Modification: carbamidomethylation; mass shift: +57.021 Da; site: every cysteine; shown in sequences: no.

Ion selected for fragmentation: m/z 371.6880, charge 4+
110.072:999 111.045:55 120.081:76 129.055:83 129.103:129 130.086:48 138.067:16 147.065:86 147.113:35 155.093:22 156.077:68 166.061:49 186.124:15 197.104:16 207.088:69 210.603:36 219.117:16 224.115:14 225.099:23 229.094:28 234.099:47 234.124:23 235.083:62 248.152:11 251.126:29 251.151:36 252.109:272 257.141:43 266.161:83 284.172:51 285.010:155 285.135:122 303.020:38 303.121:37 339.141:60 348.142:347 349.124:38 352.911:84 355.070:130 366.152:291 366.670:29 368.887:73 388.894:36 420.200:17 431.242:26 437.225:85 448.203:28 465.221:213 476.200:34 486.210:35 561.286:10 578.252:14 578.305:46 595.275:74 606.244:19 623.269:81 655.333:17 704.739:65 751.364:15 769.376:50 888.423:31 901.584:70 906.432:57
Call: HNNVIHNSHFHK, probability 99%
Elemental formula: C65H94N24O17
Theoretical neutral mass: 1482.7229 Da
Intensity explained: 71%
Protein's organism: Exaiptasia diaphana
Order not shown by the fragments: H1-N2, S8-H9
Ions assigned:
147.113  y1
284.172  y2
431.242  y3
655.333  y5
219.117  y5^3+
769.376  y6
906.432  y7
252.109  b2
366.152  b3
465.221  b4
578.305  b5
129.103  y1-18
130.086  y1-17
266.161  y2-18
751.364  y6-18
888.423  y7-18
234.099  b2-18
235.083  b2-17
348.142  b3-18
349.124  b3-17
224.115  a2
437.225  a4
197.104  int(SH-28)
207.088  int(SH-18)
225.099  int(SH)
229.094  int(NN)
251.151  int(IH)
257.141  int(HF-28)
285.135  int(HF)
339.141  int(HNS)
476.200  int(HNSH)
486.210  int(NSHF)
110.072  imm. H
120.081  imm. F

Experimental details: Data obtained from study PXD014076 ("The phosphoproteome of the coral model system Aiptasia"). Sample organism: Exaiptasia diaphana. Sample details: material: whole anemones; extract: TiO2 phosphopeptide enrichment after high pH fractionation. The peptides result from digestion with trypsin. Peaks come from MaxQuant's processed lists, in which most multiply charged fragments are given as 1+.